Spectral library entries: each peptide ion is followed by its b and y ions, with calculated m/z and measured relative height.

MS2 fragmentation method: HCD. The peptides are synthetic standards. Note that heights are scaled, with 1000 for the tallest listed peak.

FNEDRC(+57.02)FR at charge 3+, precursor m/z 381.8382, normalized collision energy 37
319.6632,1000 [y4++];482.2180,830 [y3];175.1190,800 [y1];322.1874,570 [y2];377.1767,550 [y5++]
498.7194,530 [y7++];441.6980,250 [y6++];262.1186,30 [b2];241.6126,10 [y3++]

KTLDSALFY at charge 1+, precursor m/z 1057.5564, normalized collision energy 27
729.4141,1000 [b7];876.4825,940 [b8];616.3301,510 [b6];458.2609,320 [b4];545.2930,110 [b5]
329.1496,40 [y2];343.2340,40 [b3];230.1499,20 [b2];442.2336,20 [y3];828.4138,20 [y7]
929.4615,20 [y8]

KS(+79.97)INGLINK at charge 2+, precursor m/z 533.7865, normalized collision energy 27
261.1557,1000 [y2];147.1128,451 [y1];771.4723,392 [y7];374.2398,314 [y3];658.3882,314 [y6]
938.4707,314 [y8];806.4172,255 [b7];544.3453,216 [y5];693.3331,157 [b6];296.1006,137 [b2]
920.4601,137 [b8];487.3239,59 [y4];523.2276,39 [b4];580.2491,39 [b5]

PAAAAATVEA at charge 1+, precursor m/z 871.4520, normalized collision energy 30
382.2085,1000 [b5];453.2456,870 [b6];311.1714,793 [b4];240.1343,587 [b3];554.2933,489 [b7]
169.0972,185 [b2];653.3617,109 [b8];782.4043,109 [b9]

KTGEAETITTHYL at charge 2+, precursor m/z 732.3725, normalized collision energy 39
432.2242,1000 [y3];717.3414,645 [b7];295.1652,516 [y2];1032.5208,419 [b10];616.2937,387 [b6]
830.4254,355 [b8];533.2719,258 [y4];634.3195,258 [y5];132.1019,194 [y1];230.1499,194 [b2]
931.4731,161 [b9];416.2140,129 [b4];1335.6427,129 [y12]

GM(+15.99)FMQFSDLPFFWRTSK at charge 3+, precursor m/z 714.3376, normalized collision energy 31
1068.5625,1000 [y8];205.0641,690 [b2];352.1326,400 [b3];534.7849,400 [y8++];824.4413,280 [y6]
677.3729,220 [y5];765.8906,220 [y12++];971.5098,210 [y7];1383.7056,170 [y11];968.9744,160 [y15++]
1181.6466,160 [y9];829.9199,150 [y13++];895.4402,150 [y14++];692.3564,130 [y11++];591.3269,120 [y9++]
491.2936,110 [y4];1530.7739,110 [y12];147.1128,100 [y1];1296.6736,70 [y10];234.1448,40 [y2]
648.8404,40 [y10++];335.1925,30 [y3];483.1730,30 [b4];486.2585,30 [y7++];1658.8325,10 [y13]

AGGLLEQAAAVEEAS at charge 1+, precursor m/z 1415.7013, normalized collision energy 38
299.1714,1000 [b4];412.2554,500 [b5];186.0873,350 [b3];541.2980,300 [b6];740.3937,210 [b8]
669.3566,170 [b7];129.0659,140 [b2];811.4308,120 [b9];882.4680,50 [b10]

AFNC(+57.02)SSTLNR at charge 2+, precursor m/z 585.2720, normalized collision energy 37
677.3577,1000 [y6];837.3883,790 [y7];590.3256,730 [y5];951.4313,720 [y8];219.1128,400 [b2]
175.1190,350 [y1];503.2936,330 [y4];402.2459,260 [y3];289.1619,250 [y2];333.1557,140 [b3]

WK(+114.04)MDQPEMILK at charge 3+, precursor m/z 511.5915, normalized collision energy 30
730.4167,1000 [y6];365.7120,620 [y6++];504.3214,260 [y4];803.3505,230 [b5];260.1969,220 [y2]
633.3640,220 [y5];338.1496,210 [b4++];147.1128,200 [y1];675.2919,190 [b4];429.2245,140 [b2]
560.2650,120 [b3];373.2809,90 [y3];402.1789,40 [b5++];515.2266,30 [b7++]

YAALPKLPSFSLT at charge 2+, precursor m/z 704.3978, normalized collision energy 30
306.1448,1000 [b3];235.1077,670 [b2];989.5666,510 [y9];651.3348,160 [y6];419.2289,140 [b4]
1175.6459,140 [b11];233.1496,130 [y2];1173.6877,70 [y11];120.0655,60 [y1];941.5455,60 [b9]
764.4189,40 [y7];1088.6139,40 [b10];1102.6506,40 [y10];495.2870,30 [y9++];516.2817,20 [b5]
588.3266,20 [b11++];544.8106,10 [b10++];892.5139,10 [y8]

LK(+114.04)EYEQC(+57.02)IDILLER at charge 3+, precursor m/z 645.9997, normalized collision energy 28
758.4407,1000 [y6];530.3297,420 [y4];871.5247,300 [y7];643.4138,280 [y5];417.2456,260 [y3]
777.3777,190 [b5];533.2371,170 [b7++];905.4363,160 [b6];1031.5554,150 [y8];453.2218,140 [b6++]
1065.4669,130 [b7];304.1616,80 [y2];647.2926,80 [b9++];648.3351,80 [b4];356.2292,70 [b2]
175.1190,60 [y1];389.1925,60 [b5++];485.2718,60 [b3];1293.5780,50 [b9];516.2813,40 [y8++]
580.3106,20 [y9++];589.7792,20 [b8++];436.2660,10 [y7++];703.8347,10 [b10++];911.9538,10 [y13++]
1159.6140,10 [y9];1178.5510,10 [b8];1406.6620,10 [b10]

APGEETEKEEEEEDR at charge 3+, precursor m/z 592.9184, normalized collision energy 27
804.8290,1000 [y13++];711.7970,219 [y11++];853.3554,219 [y14++];647.2757,156 [y10++];677.2737,125 [y5]
169.0972,94 [b2];532.2305,94 [y8++];548.2311,94 [y4];776.3183,94 [y12++];806.3163,94 [y6]
175.1190,62 [y1];290.1459,62 [y2];419.1885,62 [y3];935.3589,62 [y7];226.1186,31 [b3]
355.1612,31 [b4];550.7407,31 [b10++];596.7518,31 [y9++]